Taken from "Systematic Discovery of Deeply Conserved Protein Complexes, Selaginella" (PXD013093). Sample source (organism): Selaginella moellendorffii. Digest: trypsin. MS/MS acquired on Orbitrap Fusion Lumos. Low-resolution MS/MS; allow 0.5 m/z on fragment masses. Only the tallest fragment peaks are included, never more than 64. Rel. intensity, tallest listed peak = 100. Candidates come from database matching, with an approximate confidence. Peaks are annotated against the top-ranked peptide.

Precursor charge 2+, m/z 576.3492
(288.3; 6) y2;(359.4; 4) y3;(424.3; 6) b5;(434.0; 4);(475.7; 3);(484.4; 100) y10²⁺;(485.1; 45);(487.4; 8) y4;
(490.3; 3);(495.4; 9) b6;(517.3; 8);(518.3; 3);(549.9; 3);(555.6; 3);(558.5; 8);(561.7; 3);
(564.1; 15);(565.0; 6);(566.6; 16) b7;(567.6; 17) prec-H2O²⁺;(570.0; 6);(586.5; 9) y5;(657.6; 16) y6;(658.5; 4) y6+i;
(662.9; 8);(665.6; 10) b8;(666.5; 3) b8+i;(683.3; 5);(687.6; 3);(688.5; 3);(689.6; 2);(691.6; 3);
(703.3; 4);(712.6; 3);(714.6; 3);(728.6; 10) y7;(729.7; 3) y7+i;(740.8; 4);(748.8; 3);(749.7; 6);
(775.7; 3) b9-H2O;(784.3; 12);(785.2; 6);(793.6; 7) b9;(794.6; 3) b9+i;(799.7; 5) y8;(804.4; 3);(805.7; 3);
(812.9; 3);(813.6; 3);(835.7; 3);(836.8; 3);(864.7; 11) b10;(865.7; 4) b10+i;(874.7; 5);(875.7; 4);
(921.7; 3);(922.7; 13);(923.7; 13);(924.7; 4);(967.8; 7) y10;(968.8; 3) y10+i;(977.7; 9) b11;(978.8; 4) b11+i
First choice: ALPAAAAVQALR
Chance of being right: 99%
Modifications: none; Calculated mass: 1150.6822 Da; Mass error: +1.4 ppm; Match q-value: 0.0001; Neutral mass: 1150.684 Da; Stretches of unproven order: A1-L2, P3-A4